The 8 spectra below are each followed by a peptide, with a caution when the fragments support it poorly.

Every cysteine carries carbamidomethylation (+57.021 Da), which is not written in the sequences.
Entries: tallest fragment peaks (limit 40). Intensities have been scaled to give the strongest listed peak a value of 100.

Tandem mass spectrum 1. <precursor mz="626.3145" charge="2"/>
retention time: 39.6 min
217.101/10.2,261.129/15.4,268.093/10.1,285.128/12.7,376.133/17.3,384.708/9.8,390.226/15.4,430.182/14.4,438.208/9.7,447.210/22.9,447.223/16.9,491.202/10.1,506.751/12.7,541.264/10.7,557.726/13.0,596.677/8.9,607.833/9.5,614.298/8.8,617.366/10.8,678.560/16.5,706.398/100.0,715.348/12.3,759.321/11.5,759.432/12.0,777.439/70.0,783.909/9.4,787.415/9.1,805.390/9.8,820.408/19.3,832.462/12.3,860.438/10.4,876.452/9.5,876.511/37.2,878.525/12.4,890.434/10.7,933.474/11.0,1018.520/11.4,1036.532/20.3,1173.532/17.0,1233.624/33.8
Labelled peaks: 376.133 b3, 447.210 int(PWY), 706.398 y5, 777.439 y6, 876.511 y7, 1036.532 y8
Candidates, best first: {"TNCVAPWYIK": "probable, 90%"}
Chemical formula: C58H86N14O15S | Calculated monoisotopic mass: 1250.6118 Da | Precursor neutral mass: 1250.614 Da

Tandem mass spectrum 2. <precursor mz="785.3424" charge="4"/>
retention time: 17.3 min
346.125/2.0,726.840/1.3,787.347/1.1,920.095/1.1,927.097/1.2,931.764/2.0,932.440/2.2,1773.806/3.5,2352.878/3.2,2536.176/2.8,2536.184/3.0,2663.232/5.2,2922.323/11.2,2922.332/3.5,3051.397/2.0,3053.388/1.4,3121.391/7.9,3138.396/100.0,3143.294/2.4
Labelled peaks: 346.125 b3, 931.764 y23(3+), 2536.176 y21, 2922.323 y24
Candidates, best first: {"SEEEQEEGYRKPSYGRSEEQEEGSYR": "possible, 60%", "another sequence or form": "possible, 40%"}
Precursor neutral mass: 3137.340 Da

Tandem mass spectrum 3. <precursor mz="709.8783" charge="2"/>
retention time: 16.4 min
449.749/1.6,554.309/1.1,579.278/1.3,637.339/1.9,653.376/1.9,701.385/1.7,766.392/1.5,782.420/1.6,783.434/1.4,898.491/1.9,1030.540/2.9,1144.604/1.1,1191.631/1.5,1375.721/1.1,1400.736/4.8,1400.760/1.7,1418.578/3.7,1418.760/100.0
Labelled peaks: 554.309 b5, 637.339 y5, 653.376 b6, 766.392 y6, 782.420 b7, 1030.540 b9, 1144.604 b10, 1191.631 y10, 1418.760 precursor
Candidates, best first: {"ARPQTVETFNQK": "probable, 90%"}
Chemical formula: C61H99N19O20 | Calculated monoisotopic mass: 1417.7314 Da | Precursor neutral mass: 1417.742 Da

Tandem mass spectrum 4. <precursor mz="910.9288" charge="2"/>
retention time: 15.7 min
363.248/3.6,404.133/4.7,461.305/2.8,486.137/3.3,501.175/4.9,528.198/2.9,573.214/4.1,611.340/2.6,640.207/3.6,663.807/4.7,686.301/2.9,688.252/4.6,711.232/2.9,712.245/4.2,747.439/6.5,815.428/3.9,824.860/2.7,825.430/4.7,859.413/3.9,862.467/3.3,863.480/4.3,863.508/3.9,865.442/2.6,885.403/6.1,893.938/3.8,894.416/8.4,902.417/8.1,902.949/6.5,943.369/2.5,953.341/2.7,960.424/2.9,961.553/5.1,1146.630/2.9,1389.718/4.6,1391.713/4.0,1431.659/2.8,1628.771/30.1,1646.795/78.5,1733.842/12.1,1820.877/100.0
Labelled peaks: 461.305 y4, 528.198 b5-H2O, 747.439 y7, 862.467 y8, 902.417 precursor-NH3(2+), 961.553 y9, 1146.630 y11, 1389.718 y13, 1628.771 y15-H2O, 1646.795 y15, 1733.842 y16
Candidates, best first: {"SSPCNEANVDANTVSKK": "probable, 90%"}
Chemical formula: C72H121N23O30S | Calculated monoisotopic mass: 1819.8370 Da | Precursor neutral mass: 1819.843 Da

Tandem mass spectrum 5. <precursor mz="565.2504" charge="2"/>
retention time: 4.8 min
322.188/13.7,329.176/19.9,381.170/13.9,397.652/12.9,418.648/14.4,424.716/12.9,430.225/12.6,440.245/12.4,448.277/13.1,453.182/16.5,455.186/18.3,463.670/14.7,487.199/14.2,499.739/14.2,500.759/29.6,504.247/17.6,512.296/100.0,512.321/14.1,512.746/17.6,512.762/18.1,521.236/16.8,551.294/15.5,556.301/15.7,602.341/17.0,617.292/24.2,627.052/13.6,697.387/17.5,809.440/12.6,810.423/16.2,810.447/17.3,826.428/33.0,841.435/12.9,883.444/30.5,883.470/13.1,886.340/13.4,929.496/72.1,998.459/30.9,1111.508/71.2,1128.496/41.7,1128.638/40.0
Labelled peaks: 499.739 y9(2+), 883.444 y8, 886.340 b8, 998.459 y9
Candidates, best first: {"MDGTTNEHPK": "probable, 90%"}
Chemical formula: C45H72N14O18S | Calculated monoisotopic mass: 1128.4870 Da | Precursor neutral mass: 1128.486 Da

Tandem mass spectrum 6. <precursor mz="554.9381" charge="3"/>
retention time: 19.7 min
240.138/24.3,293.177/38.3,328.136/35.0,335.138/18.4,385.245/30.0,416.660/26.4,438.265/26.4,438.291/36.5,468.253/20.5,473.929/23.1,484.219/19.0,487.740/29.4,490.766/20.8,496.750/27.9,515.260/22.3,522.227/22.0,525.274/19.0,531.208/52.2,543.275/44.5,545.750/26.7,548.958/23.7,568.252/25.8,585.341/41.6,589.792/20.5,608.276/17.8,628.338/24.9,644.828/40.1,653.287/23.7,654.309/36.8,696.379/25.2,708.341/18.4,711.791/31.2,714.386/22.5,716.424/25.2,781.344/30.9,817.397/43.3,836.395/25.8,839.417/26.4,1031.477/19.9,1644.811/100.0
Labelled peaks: 293.177 y4(2+), 438.265 y3, 468.253 b4-H2O, 487.740 y7-NH3(2+), 525.274 b5-H2O, 543.275 b5, 585.341 y4, 654.309 b6-H2O, 696.379 y5-H2O, 714.386 y5
Candidates, best first: {"EVEKGEYNEFYKK": "probable, 90%"}
Chemical formula: C76H111N17O25 | Calculated monoisotopic mass: 1661.7937 Da | Precursor neutral mass: 1661.792 Da

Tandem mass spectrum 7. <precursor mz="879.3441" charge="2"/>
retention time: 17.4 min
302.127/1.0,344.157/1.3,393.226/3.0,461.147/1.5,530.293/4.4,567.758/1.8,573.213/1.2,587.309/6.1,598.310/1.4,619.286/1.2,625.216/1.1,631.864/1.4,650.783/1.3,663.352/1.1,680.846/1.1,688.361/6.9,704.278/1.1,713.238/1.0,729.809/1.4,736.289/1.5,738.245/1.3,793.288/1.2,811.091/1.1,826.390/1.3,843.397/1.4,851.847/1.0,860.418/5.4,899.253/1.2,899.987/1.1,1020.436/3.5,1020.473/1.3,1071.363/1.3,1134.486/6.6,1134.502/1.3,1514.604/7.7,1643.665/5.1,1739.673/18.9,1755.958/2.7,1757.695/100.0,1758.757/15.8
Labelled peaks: 393.226 y3, 461.147 b5, 530.293 y4, 587.309 y5, 688.361 y6, 738.245 b7, 843.397 y8-NH3, 860.418 y8, 1020.436 y9, 1134.486 y10, 1514.604 y13, 1643.665 y14, 1757.695 precursor
Candidates, best first: {"GGEGCYNCGDTGHFAR": "confident, 99%"}
Chemical formula: C70H100N24O26S2 | Calculated monoisotopic mass: 1756.6682 Da | Precursor neutral mass: 1756.674 Da

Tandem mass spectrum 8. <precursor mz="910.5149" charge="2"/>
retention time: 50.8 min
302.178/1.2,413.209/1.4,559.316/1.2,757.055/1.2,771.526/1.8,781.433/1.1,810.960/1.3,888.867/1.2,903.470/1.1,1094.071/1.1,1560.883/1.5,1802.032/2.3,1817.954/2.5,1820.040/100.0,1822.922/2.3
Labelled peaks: 413.209 b4-H2O, 559.316 b5
Candidates, best first: {"TVTEKDFLDAVNKVIK": "possible, 60%", "another sequence or form": "possible, 40%"}
Precursor neutral mass: 1819.015 Da

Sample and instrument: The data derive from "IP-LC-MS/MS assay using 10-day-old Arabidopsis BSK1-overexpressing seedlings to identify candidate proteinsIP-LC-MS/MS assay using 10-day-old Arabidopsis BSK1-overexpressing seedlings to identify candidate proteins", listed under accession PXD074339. Species: Arabidopsis thaliana. The study seeks proteins that interact with the kinase BSK1 in Arabidopsis. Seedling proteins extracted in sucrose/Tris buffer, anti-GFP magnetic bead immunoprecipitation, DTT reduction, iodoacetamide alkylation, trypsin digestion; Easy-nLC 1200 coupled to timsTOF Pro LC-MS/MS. Proteolysis was carried out with trypsin. The measurements used timsTOF Pro as the mass spectrometer and CID for fragmentation.